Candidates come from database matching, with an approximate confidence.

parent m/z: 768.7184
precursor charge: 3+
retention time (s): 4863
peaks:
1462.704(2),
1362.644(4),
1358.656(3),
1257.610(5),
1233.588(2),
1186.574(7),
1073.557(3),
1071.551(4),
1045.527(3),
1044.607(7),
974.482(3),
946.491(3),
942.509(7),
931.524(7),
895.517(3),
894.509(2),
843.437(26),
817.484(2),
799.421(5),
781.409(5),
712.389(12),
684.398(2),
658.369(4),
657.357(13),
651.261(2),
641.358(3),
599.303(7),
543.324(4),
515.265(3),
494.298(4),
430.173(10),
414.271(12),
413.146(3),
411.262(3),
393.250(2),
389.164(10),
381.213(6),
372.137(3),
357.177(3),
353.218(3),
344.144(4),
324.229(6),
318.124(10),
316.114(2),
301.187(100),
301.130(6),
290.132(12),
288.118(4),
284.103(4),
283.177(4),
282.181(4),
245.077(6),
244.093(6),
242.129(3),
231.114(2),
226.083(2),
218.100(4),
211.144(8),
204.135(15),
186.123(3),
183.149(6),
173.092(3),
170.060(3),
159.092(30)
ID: WMAPILSFTADEVWNELPGK
Match confidence: almost certain, 99%
Mods: none
Chemical formula: C108H158N24O30S
Observed mass: 2303.133 Da
Residues whose order the peaks leave open: W1-M2, P4-I5, N15-E16, G19-K20
Peak assignments:
| m/z | ion |
|---|---|
| 301.19 | y3 |
| 159.09 | imm W |
| 843.44 | y7 |
| 204.14 | y2 |
| 657.36 | y6 |
| 290.13 | a2 |
| 414.27 | y4 |
| 712.39 | b6 |
| 318.12 | b2 |
| 389.16 | b3 |
| 430.17 | internal-WNE |
| 211.14 | internal-PI |
| 1186.57 | y10 |
| 942.51 | y8 |
| 599.30 | b5 |
| 301.13 | internal-WN |
| 324.23 | internal-PIL |
| 244.09 | internal-NE |
| 183.15 | internal-PI-CO |
| 245.08 | internal-DE |
| 1257.61 | y11 |
| 781.41 | b7-H2O |
| 799.42 | b7 |
| 283.18 | y3-H2O |
| 344.14 | internal-DEV |
| 282.18 | internal-API |
| 288.12 | internal-TAD |
| 1071.55 | y9 |
| 1362.64 | b12 |
| 658.37 | y6 isotope |
| 946.49 | b8 |
| 186.12 | y2-H2O |
| 357.18 | internal-NEL |
| 173.09 | internal-TA |
| 1358.66 | y12 |
| 411.26 | internal-PILS |
| 684.40 | a6 |
| 1233.59 | b11 |
| 316.11 | internal-ADE |
| 226.08 | internal-NE-H2O |

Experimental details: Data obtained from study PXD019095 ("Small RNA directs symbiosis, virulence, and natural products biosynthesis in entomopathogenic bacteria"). The sample analysed here came from Photorhabdus laumondii. Digestion enzyme: trypsin. Acquisition was done on Q Exactive.